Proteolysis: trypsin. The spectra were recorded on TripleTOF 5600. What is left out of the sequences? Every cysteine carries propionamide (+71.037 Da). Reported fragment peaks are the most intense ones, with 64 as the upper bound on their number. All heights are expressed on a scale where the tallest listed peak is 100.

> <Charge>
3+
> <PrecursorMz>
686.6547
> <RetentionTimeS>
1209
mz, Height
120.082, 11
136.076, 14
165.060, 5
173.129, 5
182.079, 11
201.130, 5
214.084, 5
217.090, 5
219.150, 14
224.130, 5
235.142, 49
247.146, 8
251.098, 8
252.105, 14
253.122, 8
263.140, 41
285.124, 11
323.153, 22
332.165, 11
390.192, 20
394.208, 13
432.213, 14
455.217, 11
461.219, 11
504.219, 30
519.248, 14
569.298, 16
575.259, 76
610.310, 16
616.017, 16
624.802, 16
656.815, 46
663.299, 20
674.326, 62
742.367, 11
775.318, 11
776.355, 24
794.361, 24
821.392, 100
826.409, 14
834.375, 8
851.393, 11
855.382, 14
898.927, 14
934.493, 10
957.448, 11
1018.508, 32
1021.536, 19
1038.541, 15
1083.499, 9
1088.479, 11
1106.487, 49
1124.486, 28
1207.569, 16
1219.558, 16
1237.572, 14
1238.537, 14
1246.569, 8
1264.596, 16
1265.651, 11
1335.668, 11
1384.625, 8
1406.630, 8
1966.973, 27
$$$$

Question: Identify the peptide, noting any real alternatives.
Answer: YVSAGSSAAGGESLFVANHAY, 99%

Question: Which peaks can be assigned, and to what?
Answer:
imm(F)	120.082
imm(Y)	136.076
y1	182.079
int(FV-CO)	219.150
a2	235.142
int(FV)	247.146
y2	253.122
b2	263.140
b3-H2O	332.165
y4	504.219
y5	575.259
y6	674.326
b9-H2O	776.355
b9	794.361
y7	821.392
b10	851.393
y8	934.493
b13-H2O	1106.487
b13	1124.486
y11	1207.569
b14-H2O	1219.558
b14	1237.572
y12-H2O	1246.569
y12	1264.596
b15	1384.625

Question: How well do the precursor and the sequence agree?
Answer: Since the calculated m/z is 686.6570, the error works out to -3.3 ppm.

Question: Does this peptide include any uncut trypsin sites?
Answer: Count: 0.

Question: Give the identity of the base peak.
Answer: Assignment for m/z 821.392: y7, i.e. the last 7 residues (FVANHAY), charge 1+.